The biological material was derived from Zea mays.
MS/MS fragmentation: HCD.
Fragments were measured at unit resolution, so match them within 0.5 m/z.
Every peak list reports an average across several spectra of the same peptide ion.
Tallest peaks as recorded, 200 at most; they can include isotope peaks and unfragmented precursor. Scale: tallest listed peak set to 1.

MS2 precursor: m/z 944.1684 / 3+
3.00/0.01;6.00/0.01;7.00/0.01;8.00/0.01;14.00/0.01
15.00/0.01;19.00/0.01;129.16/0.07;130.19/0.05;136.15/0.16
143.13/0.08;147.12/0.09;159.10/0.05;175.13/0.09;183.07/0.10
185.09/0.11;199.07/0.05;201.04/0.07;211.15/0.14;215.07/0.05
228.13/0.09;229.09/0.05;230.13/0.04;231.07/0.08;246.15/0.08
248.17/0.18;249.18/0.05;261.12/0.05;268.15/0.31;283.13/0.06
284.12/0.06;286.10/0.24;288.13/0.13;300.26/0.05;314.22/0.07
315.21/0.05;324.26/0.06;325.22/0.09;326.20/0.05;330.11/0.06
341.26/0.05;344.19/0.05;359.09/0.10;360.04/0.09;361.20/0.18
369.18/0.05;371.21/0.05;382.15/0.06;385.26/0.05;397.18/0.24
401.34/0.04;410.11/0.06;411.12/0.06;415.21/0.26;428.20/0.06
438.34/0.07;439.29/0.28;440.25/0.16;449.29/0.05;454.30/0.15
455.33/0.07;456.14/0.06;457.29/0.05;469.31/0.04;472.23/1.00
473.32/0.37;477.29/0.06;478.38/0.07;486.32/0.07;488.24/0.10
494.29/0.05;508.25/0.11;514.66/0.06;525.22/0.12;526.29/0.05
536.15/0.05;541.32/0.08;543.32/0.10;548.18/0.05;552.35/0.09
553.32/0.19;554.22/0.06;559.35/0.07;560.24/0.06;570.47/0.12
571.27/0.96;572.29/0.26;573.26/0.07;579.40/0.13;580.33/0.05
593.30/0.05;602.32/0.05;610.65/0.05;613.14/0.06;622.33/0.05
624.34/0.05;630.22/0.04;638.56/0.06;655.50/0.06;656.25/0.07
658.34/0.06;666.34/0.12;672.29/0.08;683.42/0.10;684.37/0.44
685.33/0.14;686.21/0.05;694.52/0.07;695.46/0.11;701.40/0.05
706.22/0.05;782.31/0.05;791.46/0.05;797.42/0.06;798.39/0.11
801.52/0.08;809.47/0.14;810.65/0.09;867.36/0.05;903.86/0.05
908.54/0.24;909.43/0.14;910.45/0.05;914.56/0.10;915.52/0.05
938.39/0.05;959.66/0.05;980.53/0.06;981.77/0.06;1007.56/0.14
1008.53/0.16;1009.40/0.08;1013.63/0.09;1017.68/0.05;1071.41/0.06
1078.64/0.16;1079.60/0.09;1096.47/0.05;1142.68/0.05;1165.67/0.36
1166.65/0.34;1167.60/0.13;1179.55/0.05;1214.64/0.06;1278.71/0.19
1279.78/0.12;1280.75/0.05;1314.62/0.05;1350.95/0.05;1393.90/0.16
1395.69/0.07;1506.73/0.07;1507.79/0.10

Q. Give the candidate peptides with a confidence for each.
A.
- AATEGVLLGMGNPLLDISAVVDDAFLTK | very strong, 98%

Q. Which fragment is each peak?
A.
y1-18 129.16
b2 143.13
y1 147.12
y2 248.17
y3 361.20
b10^2 472.23
y4 508.25
y5 579.40
y5+i 580.33
b7-18 624.34
y6 694.52
y7-18 791.46
y7 809.47
y8 908.54
y8+i 909.43
y9 1007.56
y10 1078.64
y10+i 1079.60
y11 1165.67
y12 1278.71
y12+i 1279.78
y13 1393.90

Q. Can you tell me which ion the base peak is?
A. The ion observed at m/z 472.23 is b10^2. It represents the first 10 residues (AATEGVLLGM), charge 2+.

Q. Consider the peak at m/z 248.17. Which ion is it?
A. The peak at m/z 248.17 belongs to y2, i.e. the last 2 residues (TK), charge 1+.

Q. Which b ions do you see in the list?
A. b2 and b10.

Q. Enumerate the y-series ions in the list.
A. y1, y2, y3, y4, y5, y6, y7, y8, y9, y10, y11, y12 and y13.